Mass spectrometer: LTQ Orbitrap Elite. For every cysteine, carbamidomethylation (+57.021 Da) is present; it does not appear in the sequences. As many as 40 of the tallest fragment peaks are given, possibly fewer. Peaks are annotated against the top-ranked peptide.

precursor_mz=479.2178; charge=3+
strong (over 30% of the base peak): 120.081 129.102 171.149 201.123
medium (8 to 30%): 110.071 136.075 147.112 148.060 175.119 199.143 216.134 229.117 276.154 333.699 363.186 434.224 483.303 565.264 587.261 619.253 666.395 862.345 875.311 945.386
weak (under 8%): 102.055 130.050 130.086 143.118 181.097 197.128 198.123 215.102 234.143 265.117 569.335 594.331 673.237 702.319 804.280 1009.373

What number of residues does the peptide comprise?
12 residues.

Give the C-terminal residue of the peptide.
It is glutamate (E).

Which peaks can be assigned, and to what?
- E immonium, 102.055
- H immonium, 110.071
- y1-H2O, 130.050
- y1, 148.060
- a2, 171.149
- b2, 199.143
- y2, 276.154
- y3, 363.186
- y4, 434.224
- y5, 565.264
- y10-CH4SO 2+, 587.261
- y10 2+, 619.253
- y6, 702.319
- y7, 862.345
- y8-CH4SO, 945.386

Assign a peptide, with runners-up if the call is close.
1. VVDLM(+15.99)CHMASKE - very strong, 99%

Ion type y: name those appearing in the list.
y1, y2, y3, y4, y5, y6, y7 and y10.

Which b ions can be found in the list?
b2.